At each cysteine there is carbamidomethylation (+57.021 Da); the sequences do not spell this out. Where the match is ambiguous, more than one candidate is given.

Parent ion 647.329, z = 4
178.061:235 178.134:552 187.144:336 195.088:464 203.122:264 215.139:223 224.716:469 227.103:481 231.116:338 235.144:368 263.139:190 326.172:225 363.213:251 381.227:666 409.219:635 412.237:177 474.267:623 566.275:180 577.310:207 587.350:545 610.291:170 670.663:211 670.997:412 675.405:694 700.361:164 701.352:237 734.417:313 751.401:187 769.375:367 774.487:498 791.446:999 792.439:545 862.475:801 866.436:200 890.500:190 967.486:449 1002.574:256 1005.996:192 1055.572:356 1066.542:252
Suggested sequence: LTGHPAPEVFHTNEGHAGFLGLER
Estimated confidence: probable
PTMs: none
Chemical formula: C116H172N34O34
Calculated mass: 2585.2775 Da
Backbone bonds with an ion: 10 of 23
Matched peaks:
178.061 235 unassigned
178.134 552 unassigned
187.144 336 a2
195.088 464 unassigned
203.122 264 unassigned
215.139 223 b2
224.716 469 unassigned
227.103 481 unassigned
231.116 338 unassigned
235.144 368 unassigned
263.139 190 unassigned
326.172 225 int PEV
363.213 251 unassigned
381.227 666 a4
409.219 635 b4
412.237 177 unassigned
474.267 623 y4
566.275 180 unassigned
577.310 207 b6
587.350 545 y5
610.291 170 unassigned
670.663 211 y18^3
670.997 412 y18^3 isotope
675.405 694 unassigned
700.361 164 unassigned
701.352 237 b13^2
734.417 313 y6
751.401 187 unassigned
769.375 367 y14^2
774.487 498 unassigned
791.446 999 y7
792.439 545 unassigned
862.475 801 y8
866.436 200 unassigned
890.500 190 unassigned
967.486 449 unassigned
1002.574 256 unassigned
1005.996 192 unassigned
1055.572 356 unassigned
1066.542 252 unassigned

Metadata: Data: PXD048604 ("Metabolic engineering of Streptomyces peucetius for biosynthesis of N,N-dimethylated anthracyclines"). Sample from Streptomyces peucetius subsp. caesius. Peptides were produced with trypsin as the protease. These are HCD spectra acquired on Q Exactive HF.